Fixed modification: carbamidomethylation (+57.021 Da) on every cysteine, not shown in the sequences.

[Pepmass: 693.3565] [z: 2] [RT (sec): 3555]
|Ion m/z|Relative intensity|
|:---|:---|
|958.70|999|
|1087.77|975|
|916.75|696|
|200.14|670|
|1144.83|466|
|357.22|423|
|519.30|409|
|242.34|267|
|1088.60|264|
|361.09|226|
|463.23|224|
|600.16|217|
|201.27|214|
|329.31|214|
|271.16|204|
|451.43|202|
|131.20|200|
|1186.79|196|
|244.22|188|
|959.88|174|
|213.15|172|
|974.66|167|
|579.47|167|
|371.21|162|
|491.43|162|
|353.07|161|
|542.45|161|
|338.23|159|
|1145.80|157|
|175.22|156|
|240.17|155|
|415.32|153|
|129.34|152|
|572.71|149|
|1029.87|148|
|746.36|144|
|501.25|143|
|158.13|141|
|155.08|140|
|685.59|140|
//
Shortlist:
1. GAAVEGSTVYLYR (prob. 99%)
Modified residues: none; Calculated monoisotopic mass: 1384.6987 Da; Precursor error: -0.2 ppm; Share of listed intensity explained: 38%; Cleavages seen: 7 of 12; From protein: Uncharacterized protein (DR_A0281, Q9RYN0); Position in protein: 68-80; Observed mass: 1384.698 Da
Assigned peaks:
- 129.34: b2
- 175.22: y1
- 200.14: b3
- 338.23: y2
- 451.43: y3
- 958.70: y8
- 959.88: y8 iso1
- 1087.77: y9
- 1088.60: y9 iso1
- 1186.79: y10

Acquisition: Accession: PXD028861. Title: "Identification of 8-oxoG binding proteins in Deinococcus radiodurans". Organism: Deinococcus radiodurans R1 = ATCC 13939 = DSM 20539. The proteins underwent trypsin digestion. Fragmentation technique: HCD. Expect fragment mass errors of up to 0.5 m/z.